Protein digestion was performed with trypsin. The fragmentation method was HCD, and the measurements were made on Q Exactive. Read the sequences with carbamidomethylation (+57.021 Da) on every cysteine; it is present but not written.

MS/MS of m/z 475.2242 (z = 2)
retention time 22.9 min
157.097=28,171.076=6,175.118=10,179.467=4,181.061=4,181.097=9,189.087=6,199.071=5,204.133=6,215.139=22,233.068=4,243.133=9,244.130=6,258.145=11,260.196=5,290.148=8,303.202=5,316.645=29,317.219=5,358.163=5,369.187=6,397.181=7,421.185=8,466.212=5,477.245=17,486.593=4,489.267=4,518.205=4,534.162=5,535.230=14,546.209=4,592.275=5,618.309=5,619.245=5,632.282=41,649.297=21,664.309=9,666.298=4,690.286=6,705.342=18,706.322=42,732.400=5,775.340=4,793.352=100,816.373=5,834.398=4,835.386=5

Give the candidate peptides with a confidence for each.
GVSGGDCGIK
Posterior probability: 99%
Alternatives: nothing close

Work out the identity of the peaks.
157.097 = b2; 244.130 = b3; 260.196 = y2; 317.219 = y3; 397.181 = y8++; 466.212 = precursor-H2O++; 477.245 = y4; 592.275 = y5; 649.297 = y6; 706.322 = y7; 775.340 = y8-H2O; 793.352 = y8

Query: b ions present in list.
b2 and b3.

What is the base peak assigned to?
What appears at m/z 793.352 is y8, namely the last 8 residues (SGGDCGIK), charge 1+.